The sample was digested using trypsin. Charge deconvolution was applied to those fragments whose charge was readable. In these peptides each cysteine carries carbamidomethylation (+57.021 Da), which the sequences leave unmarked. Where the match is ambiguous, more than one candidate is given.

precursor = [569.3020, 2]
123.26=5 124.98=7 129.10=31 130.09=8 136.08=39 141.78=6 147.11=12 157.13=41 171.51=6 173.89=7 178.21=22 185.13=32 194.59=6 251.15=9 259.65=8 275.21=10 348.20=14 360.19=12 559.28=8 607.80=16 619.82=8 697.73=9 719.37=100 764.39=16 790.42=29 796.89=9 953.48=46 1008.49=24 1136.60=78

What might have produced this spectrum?
ALYAPMTDKK
Reliability: 99%

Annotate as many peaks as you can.
y6 = 719.37, y8 = 953.48, a2 = 157.13, immonium Y = 136.08, b2 = 185.13, y1-H2O = 129.10, y7 = 790.42, b3 = 348.20, y6++ = 360.19, y1 = 147.11, y2 = 275.21, y1-NH3 = 130.09

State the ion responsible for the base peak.
The ion at m/z 719.37 is y6, corresponding to the last 6 residues (PMTDKK), charge 1+.

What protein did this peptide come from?
Protein ABHD16A isoform X1 (LOC113499751, A0A7E5W6I0, Trichoplusia ni), residues 109 to 118.

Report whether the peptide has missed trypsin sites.
Missed after K9; count 1.